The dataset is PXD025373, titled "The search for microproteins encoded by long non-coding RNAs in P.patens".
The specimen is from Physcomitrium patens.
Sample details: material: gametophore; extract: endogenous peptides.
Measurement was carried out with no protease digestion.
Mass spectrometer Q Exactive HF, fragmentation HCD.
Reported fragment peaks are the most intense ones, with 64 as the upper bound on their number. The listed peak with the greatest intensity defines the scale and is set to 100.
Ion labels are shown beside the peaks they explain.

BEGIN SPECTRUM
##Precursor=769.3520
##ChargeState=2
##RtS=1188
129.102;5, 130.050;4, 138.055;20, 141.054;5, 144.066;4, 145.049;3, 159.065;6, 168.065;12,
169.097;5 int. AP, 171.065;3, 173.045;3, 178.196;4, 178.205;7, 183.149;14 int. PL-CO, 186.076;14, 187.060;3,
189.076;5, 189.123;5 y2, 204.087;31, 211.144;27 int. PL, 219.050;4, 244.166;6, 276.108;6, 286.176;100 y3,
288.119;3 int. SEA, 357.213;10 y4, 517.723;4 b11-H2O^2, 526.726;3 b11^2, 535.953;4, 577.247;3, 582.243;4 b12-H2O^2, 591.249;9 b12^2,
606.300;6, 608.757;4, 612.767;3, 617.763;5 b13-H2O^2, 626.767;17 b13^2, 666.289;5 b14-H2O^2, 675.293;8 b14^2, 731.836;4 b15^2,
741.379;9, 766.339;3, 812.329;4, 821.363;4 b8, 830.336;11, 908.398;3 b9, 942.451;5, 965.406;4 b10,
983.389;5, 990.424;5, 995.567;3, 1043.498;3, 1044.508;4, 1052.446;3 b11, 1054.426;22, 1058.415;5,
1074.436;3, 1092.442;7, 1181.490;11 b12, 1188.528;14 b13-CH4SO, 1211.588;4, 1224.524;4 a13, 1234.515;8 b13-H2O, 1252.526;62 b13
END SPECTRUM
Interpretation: TPHSPPGM[Oxidation]SGSEAPLG 0.95
Calculated monoisotopic mass: 1536.6879 Da | Precursor mass error: +1.0 ppm | Bonds covered: 8 of 15 | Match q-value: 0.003 | Residues the ladder does not order: T1-M8